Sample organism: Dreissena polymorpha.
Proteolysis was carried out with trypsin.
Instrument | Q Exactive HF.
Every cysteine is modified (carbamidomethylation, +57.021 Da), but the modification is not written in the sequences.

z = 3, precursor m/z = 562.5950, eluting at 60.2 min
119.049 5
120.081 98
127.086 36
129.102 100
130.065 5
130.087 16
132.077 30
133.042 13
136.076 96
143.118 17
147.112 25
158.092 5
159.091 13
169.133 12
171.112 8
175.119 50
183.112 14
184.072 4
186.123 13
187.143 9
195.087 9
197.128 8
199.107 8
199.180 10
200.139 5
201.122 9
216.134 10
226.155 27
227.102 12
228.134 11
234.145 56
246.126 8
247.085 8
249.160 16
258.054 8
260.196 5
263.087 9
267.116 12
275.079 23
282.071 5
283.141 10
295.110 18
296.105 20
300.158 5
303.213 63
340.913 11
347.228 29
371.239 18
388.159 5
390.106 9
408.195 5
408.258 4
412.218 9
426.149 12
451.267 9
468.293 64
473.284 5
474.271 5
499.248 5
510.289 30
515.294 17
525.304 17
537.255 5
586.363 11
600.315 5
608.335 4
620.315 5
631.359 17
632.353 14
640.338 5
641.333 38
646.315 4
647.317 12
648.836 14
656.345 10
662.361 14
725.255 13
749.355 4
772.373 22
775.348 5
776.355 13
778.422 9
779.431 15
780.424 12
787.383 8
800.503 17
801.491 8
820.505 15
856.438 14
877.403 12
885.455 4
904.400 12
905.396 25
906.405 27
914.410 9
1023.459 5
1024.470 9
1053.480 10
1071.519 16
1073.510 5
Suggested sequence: NCDPKGELMMYISK 99%
Monoisotopic mass: 1684.7623 Da | Precursor mass error: +0.5 ppm | Bonds covered: 11 of 13 | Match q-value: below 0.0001 | Protein: Tr-type G domain-containing protein (DPMN_107685, A0A9D4K7C8) | Location: 381-394 | Organism: Dreissena polymorpha | Measured neutral mass: 1684.763 Da | Order taken from the database: N1-C2, G6-E7
Fragment ions: 129.102 y1-H2O | 136.076 Imm-Y | 234.145 y2 | 641.333 y5 | 510.289 y4 | 347.228 y3 | 147.112 y1 | 275.079 b2 | 772.373 y6 | 525.304 PKGEL internal | 1071.519 y9 | 130.087 y1-NH3 | 648.836 y11²⁺ | 133.042 Imm-C(cam) | 426.149 MMY internal | 216.134 y2-H2O | 656.345 PKGELM internal | 412.218 PKGE internal | 390.106 b3 | 914.410 b8 | 258.054 b2-NH3 | 247.085 a2 | 600.315 y10²⁺ | 408.195 MYI internal | 885.455 y7